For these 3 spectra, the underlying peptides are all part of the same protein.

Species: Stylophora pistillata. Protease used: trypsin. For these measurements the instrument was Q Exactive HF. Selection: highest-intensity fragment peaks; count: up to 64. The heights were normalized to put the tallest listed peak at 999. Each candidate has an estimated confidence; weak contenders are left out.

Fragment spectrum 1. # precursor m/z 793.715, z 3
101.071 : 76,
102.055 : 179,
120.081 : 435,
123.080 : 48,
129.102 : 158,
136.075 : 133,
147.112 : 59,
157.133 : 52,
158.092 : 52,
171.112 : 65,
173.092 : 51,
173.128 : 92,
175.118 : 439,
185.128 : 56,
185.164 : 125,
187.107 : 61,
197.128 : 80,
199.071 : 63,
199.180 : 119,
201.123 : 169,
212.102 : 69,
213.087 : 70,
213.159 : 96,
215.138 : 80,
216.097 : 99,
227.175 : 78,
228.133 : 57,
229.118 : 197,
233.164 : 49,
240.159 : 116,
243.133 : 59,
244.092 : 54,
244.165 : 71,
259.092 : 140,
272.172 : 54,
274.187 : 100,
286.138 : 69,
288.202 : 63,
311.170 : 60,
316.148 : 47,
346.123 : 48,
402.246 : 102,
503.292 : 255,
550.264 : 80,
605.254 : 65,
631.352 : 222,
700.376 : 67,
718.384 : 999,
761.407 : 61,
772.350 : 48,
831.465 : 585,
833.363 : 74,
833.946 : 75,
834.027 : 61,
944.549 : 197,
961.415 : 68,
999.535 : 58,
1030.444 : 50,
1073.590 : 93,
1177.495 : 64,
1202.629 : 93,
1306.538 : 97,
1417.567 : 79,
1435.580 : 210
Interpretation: LDLGDGFDQSEEEILSQTQVR
Reliability: confident
Assignments: y6 (718.384) | y7 (831.465) | y1 (175.118) | immonium F (120.081) | y4 (503.292) | y5 (631.352) | b13 (1435.580) | b2 (229.118) | y8 (944.549) | immonium E (102.055) | a2 (201.123) | EE internal (259.092) | IL-CO internal (199.180) | y3 (402.246) | y2 (274.187) | QS internal (216.097) | b12 (1306.538) | y10 (1202.629) | y9 (1073.590) | EI-CO internal (215.138) | b13-H2O (1417.567) | IL internal (227.175) | immonium Q (101.071) | b8 (833.363) | DLG internal (286.138) | b9 (961.415) | y6-H2O (700.376) | LG internal (171.112) | b11 (1177.495) | EI internal (243.133) | QV internal (228.133) | DQ internal (244.092) | y1-NH3 (158.092) | b10-H2O (1030.444) | SEE internal (346.123)

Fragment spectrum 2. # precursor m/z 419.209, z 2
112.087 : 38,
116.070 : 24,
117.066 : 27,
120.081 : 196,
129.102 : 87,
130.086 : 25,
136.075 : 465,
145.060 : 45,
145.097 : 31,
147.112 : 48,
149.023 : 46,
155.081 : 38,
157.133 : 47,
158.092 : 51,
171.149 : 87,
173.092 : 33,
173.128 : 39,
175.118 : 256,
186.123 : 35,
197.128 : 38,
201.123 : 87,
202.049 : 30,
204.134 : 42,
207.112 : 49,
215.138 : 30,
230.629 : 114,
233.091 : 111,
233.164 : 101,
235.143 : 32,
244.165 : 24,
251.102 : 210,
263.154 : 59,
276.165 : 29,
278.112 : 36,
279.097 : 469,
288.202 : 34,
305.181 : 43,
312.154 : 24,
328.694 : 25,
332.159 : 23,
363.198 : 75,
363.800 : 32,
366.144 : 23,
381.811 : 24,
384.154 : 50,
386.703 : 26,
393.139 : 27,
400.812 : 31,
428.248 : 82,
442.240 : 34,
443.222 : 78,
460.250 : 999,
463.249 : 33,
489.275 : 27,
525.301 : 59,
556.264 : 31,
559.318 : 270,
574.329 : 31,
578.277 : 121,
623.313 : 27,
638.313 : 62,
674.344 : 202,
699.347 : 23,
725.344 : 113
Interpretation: YN(deam)VPSTR
Reliability: confident
Assignments: y4 (460.250) | b2 (279.097) | immonium Y (136.075) | y5 (559.318) | y1 (175.118) | a2 (251.102) | y6 (674.344) | y4 2+ (230.629) | y4-NH3 (443.222) | y3 (363.198) | y1-NH3 (158.092) | VP internal (197.128) | immonium R-NH3 (112.087) | y4-H2O (442.240) | y2 (276.165) | N(deam)VP internal (312.154)

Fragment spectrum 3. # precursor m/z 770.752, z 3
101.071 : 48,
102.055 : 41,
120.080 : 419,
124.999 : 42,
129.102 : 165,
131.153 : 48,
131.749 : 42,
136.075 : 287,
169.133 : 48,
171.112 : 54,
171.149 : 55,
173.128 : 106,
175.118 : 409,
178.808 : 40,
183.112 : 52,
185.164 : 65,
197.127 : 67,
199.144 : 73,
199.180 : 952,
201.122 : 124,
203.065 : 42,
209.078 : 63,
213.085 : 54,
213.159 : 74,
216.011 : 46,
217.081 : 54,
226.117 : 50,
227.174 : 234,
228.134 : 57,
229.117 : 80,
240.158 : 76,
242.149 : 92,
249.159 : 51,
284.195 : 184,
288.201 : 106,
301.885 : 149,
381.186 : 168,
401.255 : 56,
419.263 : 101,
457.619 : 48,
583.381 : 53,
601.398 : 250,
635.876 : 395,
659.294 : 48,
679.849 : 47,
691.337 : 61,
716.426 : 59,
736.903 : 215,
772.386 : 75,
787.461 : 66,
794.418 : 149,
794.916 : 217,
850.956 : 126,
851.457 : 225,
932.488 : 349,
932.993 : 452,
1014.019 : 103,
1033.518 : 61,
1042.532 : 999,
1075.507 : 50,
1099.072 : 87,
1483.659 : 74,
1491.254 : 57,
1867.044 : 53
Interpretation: LIGYYIDSN(deam)ERVVADSILLR
Reliability: confident
Assignments: y18 2+ (1042.532) | a2 (199.180) | y16 2+ isotope (932.993) | y1 (175.118) | y11 2+ (635.876) | y16 2+ (932.488) | immonium Y (136.075) | y5 (601.398) | b2 (227.174) | y15 2+ isotope (851.457) | y14 2+ isotope (794.916) | y13 2+ (736.903) | b3 (284.195) | y14 2+ (794.418) | y15 2+ (850.956) | SI internal (201.122) | y2 (288.201) | SI-CO internal (173.128) | y17 2+ (1014.019) | y19 2+ (1099.072) | ID internal (229.117) | VV internal (199.144) | y7 (787.461) | y18-H2O 2+ (1033.518) | y6 (716.426) | VV-CO internal (171.149) | IG internal (171.112) | SI-H2O internal (183.112) | DS internal (203.065) | immonium E (102.055)

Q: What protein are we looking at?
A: C3/C5 convertase (C3, A0A2B4SDG2).